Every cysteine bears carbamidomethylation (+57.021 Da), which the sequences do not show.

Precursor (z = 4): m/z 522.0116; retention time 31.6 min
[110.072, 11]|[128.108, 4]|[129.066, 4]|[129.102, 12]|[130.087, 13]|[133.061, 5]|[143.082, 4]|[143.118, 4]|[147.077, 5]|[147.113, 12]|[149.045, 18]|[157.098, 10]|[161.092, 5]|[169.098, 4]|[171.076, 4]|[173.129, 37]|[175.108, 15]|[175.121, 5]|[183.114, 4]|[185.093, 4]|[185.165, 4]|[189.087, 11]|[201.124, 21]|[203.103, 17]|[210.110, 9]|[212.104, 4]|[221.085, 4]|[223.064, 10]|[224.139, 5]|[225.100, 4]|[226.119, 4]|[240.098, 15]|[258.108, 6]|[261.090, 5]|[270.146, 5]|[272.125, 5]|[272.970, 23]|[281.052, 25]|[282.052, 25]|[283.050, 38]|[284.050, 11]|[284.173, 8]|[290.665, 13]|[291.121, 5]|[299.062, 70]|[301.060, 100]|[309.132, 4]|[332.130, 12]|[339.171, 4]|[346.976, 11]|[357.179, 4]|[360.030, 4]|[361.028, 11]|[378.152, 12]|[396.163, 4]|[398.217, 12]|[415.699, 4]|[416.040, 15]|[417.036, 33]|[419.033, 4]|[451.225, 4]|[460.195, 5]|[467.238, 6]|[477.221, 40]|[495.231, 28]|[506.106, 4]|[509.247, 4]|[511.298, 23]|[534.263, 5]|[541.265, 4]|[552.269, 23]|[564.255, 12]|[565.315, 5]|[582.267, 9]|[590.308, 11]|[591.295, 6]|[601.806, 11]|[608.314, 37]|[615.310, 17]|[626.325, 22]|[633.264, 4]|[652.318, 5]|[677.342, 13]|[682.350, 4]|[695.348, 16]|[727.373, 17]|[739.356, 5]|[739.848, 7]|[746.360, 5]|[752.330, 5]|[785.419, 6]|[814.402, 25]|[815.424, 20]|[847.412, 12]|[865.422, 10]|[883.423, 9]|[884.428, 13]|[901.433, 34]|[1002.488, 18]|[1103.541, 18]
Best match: GNHSVLSSTVTTSSTDLNHK
P(correct): 99%
Modifications: none
Monoisotopic mass: 2084.0134 Da
Precursor error: +1.9 ppm
Cleavages seen: 17 of 19
Measured neutral mass: 2084.017 Da
Stretches of unproven order: G1-H3
Marked peaks: 110.072: H immonium; 129.102: y1-H2O; 130.087: y1-NH3; 147.113: y1; 284.173: y2; 291.121: b3-H2O; 309.132: b3; 339.171: b7-H2O^2; 378.152: b4-H2O; 396.163: b4; 398.217: y3; 451.225: y8^2; 467.238: a5; 477.221: b5-H2O; 495.231: b5; 511.298: y4; 552.269: y10^2; 590.308: b6-H2O; 591.295: b6-NH3; 601.806: y11^2; 608.314: b6; 626.325: y5; 652.318: y12^2; 677.342: b7-H2O; 695.348: b7; 727.373: y6; 739.356: y14^2; 814.402: y7; 865.422: b9-H2O; 883.423: b9; 884.428: y8-NH3; 901.433: y8; 1002.488: y9; 1103.541: y10

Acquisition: Sampled organism(s): Homo sapiens. Ion dissociation was performed by HCD.